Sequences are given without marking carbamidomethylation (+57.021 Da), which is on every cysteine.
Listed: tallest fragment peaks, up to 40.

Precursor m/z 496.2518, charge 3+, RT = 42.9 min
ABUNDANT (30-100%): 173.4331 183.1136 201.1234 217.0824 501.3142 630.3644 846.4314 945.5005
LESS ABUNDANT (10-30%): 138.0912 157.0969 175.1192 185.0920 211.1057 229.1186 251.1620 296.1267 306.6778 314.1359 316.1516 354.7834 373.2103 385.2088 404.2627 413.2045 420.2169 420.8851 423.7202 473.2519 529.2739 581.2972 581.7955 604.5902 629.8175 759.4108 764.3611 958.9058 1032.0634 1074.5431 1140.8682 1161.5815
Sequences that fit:
1. EVPSEVSEEPTKR (confidence 99%)
Modified residues: none
Formula: C62H103N17O25
Explained intensity: 76%
Bonds covered: 9 of 12
Protein match: Unconventional prefoldin RPB5 interactor (Uri1, Q3TLD5)
Protein positions: 506-518
Observed mass: 1485.734 Da
Order not fixed by the main ion series: E1-V2, S7-E8, T11-K12
Assignments:
175.1192	y1
404.2627	y3
501.3142	y4
251.1620	y4²⁺
630.3644	y5
846.4314	y7
423.7202	y7²⁺
945.5005	y8
473.2519	y8²⁺
1074.5431	y9
1161.5815	y10
581.2972	y10²⁺
629.8175	y11²⁺
420.2169	y11³⁺
229.1186	b2
413.2045	b4
306.6778	y5-H2O²⁺
211.1057	b2-H2O
201.1234	a2
385.2088	a4
157.0969	internal PS-CO
185.0920	internal PS
217.0824	internal SE
296.1267	internal PSE-H2O
314.1359	internal PSE
316.1516	internal SEV
581.7955	y10²⁺+i

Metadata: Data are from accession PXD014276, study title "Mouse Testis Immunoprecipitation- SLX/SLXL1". The sample material stems from Mus musculus. Sample conditions: material: testis lysate; treatment: SLX/SLXL1 antibody immunoprecipitation. Digestion: trypsin. The method of fragmentation was HCD.